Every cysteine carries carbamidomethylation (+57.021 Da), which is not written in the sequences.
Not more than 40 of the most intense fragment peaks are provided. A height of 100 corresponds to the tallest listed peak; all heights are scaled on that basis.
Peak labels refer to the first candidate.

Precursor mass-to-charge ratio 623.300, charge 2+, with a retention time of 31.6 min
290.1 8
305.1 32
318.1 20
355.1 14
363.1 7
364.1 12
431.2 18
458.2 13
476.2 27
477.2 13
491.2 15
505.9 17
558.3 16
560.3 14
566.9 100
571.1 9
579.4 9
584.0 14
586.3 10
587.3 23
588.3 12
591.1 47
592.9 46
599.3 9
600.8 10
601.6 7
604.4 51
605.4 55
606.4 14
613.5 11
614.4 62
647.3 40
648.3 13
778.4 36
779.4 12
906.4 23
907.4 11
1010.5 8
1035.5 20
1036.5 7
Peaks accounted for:
- 431.2: y3 +QQR
- 560.3: y4 +E
- 647.3: y5 +S
- 778.4: y6 +M
- 906.4: y7 +Q
- 1035.5: y8 +E
- 566.9: y9(2+) +P
- 599.3: b5
- 614.4: precursor-18(2+)
- 648.3: y5 iso1
- 779.4: y6 iso1
- 907.4: y7 iso1
- 1036.5: y8 iso1
Proposed sequence: LPEQMSEQQR
ID confidence: very strong, 99%
Matched intensity: 41% | Bonds covered: 7 of 9 | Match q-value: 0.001 | Protein match: Glutamate--tRNA ligase (gltX, A0A7V9Z9Y7) | Residues: 352-361 | Species: Thermaerobacillus caldiproteolyticus | Precursor neutral mass: 1244.585 Da

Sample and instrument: The origin of the sample is Thermaerobacillus caldiproteolyticus. Digestion protease: trypsin. Instrument: LTQ Orbitrap Elite; fragmentation: CID. Expect fragment mass errors of up to 0.5 m/z.